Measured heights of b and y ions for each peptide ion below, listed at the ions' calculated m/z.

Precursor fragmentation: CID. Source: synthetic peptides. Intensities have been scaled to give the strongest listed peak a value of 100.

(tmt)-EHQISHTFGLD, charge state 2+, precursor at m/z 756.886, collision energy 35
BEGIN PEAKS
Peak: 359.213 / 4 b1+
Peak: 451.219 / 3 y4+
Peak: 481.256 / 9 b6++
Peak: 496.272 / 7 b2+
Peak: 509.254 / 6 y9++
Peak: 531.780 / 23 b7++
Peak: 552.266 / 4 y5+
Peak: 605.314 / 18 b8++
Peak: 624.330 / 26 b3+
Peak: 633.825 / 100 b9++
Peak: 689.325 / 10 y6+
Peak: 690.367 / 96 b10++
Peak: 737.414 / 29 b4+
Peak: 776.357 / 8 y7+
Peak: 824.446 / 16 b5+
Peak: 889.441 / 3 y8+
Peak: 961.505 / 16 b6+
Peak: 1017.500 / 2 y9+
Peak: 1062.553 / 6 b7+
Peak: 1154.559 / 3 y10+
END PEAKS

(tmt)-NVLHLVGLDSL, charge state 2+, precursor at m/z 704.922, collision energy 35
BEGIN PEAKS
Peak: 219.134 / 1 y2+
Peak: 334.161 / 4 y3+
Peak: 344.213 / 2 b1+
Peak: 403.758 / 36 b5++
Peak: 443.282 / 8 b2+
Peak: 447.245 / 1 y4+
Peak: 453.292 / 22 b6++
Peak: 481.803 / 74 b7++
Peak: 504.266 / 8 y5+
Peak: 538.345 / 13 b8++
Peak: 556.366 / 28 b3+
Peak: 595.858 / 100 b9++
Peak: 603.335 / 13 y6+
Peak: 639.374 / 43 b10++
Peak: 693.424 / 24 b4+
Peak: 716.419 / 3 y7+
Peak: 806.509 / 33 b5+
Peak: 853.478 / 7 y8+
Peak: 905.577 / 50 b6+
Peak: 962.598 / 5 b7+
Peak: 966.562 / 2 y9+
Peak: 1075.682 / 2 b8+
END PEAKS

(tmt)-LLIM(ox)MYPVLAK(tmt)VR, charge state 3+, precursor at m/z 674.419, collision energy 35
BEGIN PEAKS
Peak: 343.254 / 2 b1+
Peak: 456.338 / 2 b2+
Peak: 506.347 / 1 y7++
Peak: 569.422 / 1 b3+
Peak: 653.399 / 100 y9++
Peak: 783.459 / 1 y11++
Peak: 815.566 / 1 y5+
Peak: 840.001 / 1 y12++
Peak: 847.498 / 1 b5+
Peak: 1011.688 / 2 y7+
END PEAKS

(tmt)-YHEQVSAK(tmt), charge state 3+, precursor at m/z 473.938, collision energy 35
BEGIN PEAKS
Peak: 265.650 / 2 b2++
Peak: 267.676 / 1 y3++
Peak: 317.210 / 1 y4++
Peak: 330.171 / 7 b3++
Peak: 376.276 / 17 y1+
Peak: 381.240 / 2 y5++
Peak: 393.234 / 3 b1+
Peak: 394.200 / 100 b4++
Peak: 443.735 / 35 b5++
Peak: 445.761 / 1 y6++
Peak: 447.313 / 19 y2+
Peak: 487.251 / 7 b6++
Peak: 514.290 / 8 y7++
Peak: 522.769 / 3 b7++
Peak: 530.292 / 16 b2+
Peak: 534.345 / 63 y3+
Peak: 633.413 / 22 y4+
Peak: 659.335 / 12 b3+
Peak: 761.472 / 1 y5+
Peak: 787.394 / 3 b4+
END PEAKS

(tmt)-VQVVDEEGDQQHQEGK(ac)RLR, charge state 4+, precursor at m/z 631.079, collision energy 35
BEGIN PEAKS
Peak: 329.239 / 4 b1+
Peak: 336.219 / 4 y5++
Peak: 355.869 / 2 y8+++
Peak: 400.741 / 2 y6++
Peak: 441.241 / 4 y10+++
Peak: 444.304 / 1 y3+
Peak: 457.297 / 22 b2+
Peak: 464.770 / 5 y7++
Peak: 479.583 / 3 y11+++
Peak: 498.590 / 19 y12+++
Peak: 533.299 / 16 y8++
Peak: 541.605 / 13 y13+++
Peak: 556.366 / 58 b3+
Peak: 584.619 / 8 y14+++
Peak: 597.329 / 12 y9++
Peak: 614.410 / 22 y4+
Peak: 622.961 / 14 y15+++
Peak: 655.434 / 31 b4+
Peak: 661.358 / 20 y10++
Peak: 671.431 / 3 y5+
Peak: 689.007 / 2 y17+++
Peak: 693.338 / 2 b16+++
Peak: 718.871 / 15 y11++
Peak: 731.693 / 2 y18+++
Peak: 745.371 / 2 b17+++
Peak: 747.382 / 91 y12++
Peak: 770.461 / 20 b5+
Peak: 783.066 / 4 b18+++
Peak: 797.389 / 2 b12++
Peak: 800.474 / 1 y6+
Peak: 811.903 / 42 y13++
Peak: 861.418 / 2 b13++
Peak: 876.425 / 25 y14++
Peak: 899.504 / 11 b6+
Peak: 925.940 / 9 b14++
Peak: 933.938 / 100 y15++
Peak: 983.472 / 11 y16++
Peak: 1028.546 / 4 b7+
Peak: 1085.568 / 1 b8+
Peak: 1200.595 / 2 b9+
END PEAKS